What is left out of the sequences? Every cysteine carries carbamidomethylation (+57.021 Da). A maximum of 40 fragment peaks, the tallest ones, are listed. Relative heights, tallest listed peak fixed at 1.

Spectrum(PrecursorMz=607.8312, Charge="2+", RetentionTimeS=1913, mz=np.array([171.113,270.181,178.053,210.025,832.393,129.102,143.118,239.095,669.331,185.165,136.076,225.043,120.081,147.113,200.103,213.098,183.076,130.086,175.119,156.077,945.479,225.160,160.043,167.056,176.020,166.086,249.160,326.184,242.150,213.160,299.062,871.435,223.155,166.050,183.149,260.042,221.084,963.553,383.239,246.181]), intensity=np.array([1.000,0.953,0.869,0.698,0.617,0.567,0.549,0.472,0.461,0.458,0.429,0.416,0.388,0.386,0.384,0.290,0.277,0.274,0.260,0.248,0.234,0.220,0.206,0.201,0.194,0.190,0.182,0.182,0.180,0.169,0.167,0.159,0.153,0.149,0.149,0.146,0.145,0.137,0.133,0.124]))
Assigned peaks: 156.077 [y1], 213.098 [y2], 326.184 [y3], 669.331 [y7], 832.393 [y8], 945.479 [y9], 171.113 [b2], 270.181 [b3], 143.118 [a2], 136.076 [Y immonium]
Peptide: AVVIYGGTQLGH
Conf.: secure
Modifications: none
Formula: C55H87N15O16
Monoisotopic mass: 1213.6455 Da
Bond coverage: 7 of 11
Organism: Homo sapiens
Neutral mass: 1213.648 Da
Cleavage: one end was not made by the enzyme

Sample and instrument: Sample organism: Homo sapiens. Sample details: material: oocyte (single cell); time: metaphase II; treatment: in vivo maturation. Digestion enzyme: trypsin. Fragment spectra were generated by HCD and measured on Q Exactive HF.